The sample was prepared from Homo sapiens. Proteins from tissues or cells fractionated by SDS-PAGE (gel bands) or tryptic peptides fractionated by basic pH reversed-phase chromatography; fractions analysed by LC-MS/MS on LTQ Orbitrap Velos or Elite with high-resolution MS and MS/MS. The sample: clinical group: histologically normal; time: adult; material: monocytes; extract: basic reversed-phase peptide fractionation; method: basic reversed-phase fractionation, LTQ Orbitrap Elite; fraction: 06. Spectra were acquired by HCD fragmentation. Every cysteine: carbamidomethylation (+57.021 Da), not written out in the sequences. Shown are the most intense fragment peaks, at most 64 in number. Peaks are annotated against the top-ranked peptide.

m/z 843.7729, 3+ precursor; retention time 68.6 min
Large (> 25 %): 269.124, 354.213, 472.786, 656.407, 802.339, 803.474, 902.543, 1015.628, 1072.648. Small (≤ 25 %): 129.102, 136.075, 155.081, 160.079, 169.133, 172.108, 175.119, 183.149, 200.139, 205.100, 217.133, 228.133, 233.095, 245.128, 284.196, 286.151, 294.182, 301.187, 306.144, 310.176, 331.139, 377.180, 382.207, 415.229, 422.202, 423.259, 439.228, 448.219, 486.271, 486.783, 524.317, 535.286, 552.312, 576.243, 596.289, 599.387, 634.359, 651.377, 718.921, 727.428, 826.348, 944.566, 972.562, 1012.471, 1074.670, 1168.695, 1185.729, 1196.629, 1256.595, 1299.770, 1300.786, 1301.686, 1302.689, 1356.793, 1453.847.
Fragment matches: 175.119: y1 +R, 599.387: y5, 656.407: y6 +G, 803.474: y7 +F, 902.543: y8 +V, 1015.628: y9 +I, 1072.648: y10 +G, 1185.729: y11 +L, 1299.770: y12 +N, 1356.793: y13 +G, 1453.847: y14 +P, 727.428: y14++, 1168.695: y11-NH3, 718.921: y14-NH3++, 826.348: b7-H2O, 155.081: internal PG, 200.139: internal NL-CO, 205.100: internal MT-CO, 228.133: internal NL, 233.095: internal MT, 269.124: internal PGN, 284.196: internal LGI, 382.207: internal PGNL, 439.228: internal PGNLG, 552.312: internal PGNLGI
Potential peptides: {"EVEQDN(+0.98)KMTPGNLGIVFGPTLLR": "possible", "EVEQ(+0.98)DNKMTPGNLGIVFGPTLLR": "possible"}
The fragments leave the site open.
Protein match: Rho GTPase-activating protein 45 (ARHGAP45, Q92619) | Observed mass: 2528.297 Da